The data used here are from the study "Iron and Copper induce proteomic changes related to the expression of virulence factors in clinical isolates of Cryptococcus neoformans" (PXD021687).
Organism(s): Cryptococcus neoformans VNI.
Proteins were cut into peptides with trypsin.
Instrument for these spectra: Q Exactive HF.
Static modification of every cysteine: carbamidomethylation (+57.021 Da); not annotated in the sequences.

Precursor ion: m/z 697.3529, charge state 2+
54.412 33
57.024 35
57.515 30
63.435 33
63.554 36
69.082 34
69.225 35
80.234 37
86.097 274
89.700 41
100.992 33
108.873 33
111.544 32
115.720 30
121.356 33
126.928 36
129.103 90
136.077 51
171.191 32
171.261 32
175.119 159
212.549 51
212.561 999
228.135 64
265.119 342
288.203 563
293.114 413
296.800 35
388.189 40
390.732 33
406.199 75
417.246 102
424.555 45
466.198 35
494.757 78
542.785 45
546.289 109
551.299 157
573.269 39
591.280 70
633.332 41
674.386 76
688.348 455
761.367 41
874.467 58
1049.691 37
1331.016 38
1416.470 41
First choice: EYLNAEKEEIR [99%]
Modified residues: none
Chemical formula: C60H96N16O22
Monoisotopic mass: 1392.6885 Da
Explained intensity: 61%
Bonds covered: 9 of 10
Source protein: Large subunit ribosomal protein L7e (CNAG_00656, J9VM66)
Protein positions: 61-71
Observed mass: 1392.691 Da
Peak identities: 175.119 = y1 +R, 288.203 = y2 +I, 417.246 = y3 +E, 546.289 = y4 +E, 674.386 = y5 +K, 874.467 = y7 +AE, 494.757 = y8(2+) +N, 551.299 = y9(2+) +L, 293.114 = b2 +EY, 406.199 = b3 +L, 591.280 = b5 +NA, 542.785 = y9-17(2+), 388.189 = b3-18, 573.269 = b5-18, 265.119 = a2, 688.348 = p-18(2+), 228.135 = int LN, 86.097 = imm(L/I), 136.077 = imm(Y)